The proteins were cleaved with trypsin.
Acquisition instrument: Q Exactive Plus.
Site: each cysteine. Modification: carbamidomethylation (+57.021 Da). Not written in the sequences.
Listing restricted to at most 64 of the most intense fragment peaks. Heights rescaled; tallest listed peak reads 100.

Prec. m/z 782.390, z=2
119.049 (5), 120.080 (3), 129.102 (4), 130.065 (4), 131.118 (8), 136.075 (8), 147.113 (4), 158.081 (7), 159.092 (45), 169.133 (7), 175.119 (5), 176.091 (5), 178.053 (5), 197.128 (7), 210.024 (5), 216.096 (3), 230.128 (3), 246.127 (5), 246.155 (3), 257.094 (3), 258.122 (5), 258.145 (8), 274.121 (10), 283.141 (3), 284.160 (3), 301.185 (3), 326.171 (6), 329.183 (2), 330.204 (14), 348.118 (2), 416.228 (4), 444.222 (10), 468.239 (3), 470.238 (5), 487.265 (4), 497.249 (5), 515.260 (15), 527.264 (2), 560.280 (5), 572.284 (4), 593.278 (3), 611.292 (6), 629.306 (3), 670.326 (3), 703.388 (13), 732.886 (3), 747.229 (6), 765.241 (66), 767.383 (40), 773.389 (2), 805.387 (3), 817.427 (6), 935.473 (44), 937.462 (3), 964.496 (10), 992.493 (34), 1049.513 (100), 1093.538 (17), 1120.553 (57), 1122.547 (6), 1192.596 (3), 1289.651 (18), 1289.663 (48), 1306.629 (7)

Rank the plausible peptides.
1. SGLWAGGPAPGQFYR 0.99

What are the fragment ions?
120.080 → F immonium
136.075 → Y immonium
159.092 → W immonium
175.119 → y1
230.128 → int. WA-CO
258.122 → int. WA
258.145 → b3
283.141 → int. PGQ
416.228 → a4
444.222 → b4
468.239 → y8(2+)
487.265 → a5
497.249 → b5-H2O
515.260 → b5
572.284 → b6
611.292 → b7-H2O
629.306 → b7
670.326 → y5
767.383 → y6
773.389 → precursor-H2O(2+)
935.473 → y8
992.493 → y9
1049.513 → y10
1120.553 → y11
1306.629 → y12

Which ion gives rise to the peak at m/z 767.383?
The peak at m/z 767.383 belongs to y6, i.e. the last 6 residues (PGQFYR), charge 1+.

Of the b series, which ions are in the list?
b3, b4, b5, b6 and b7.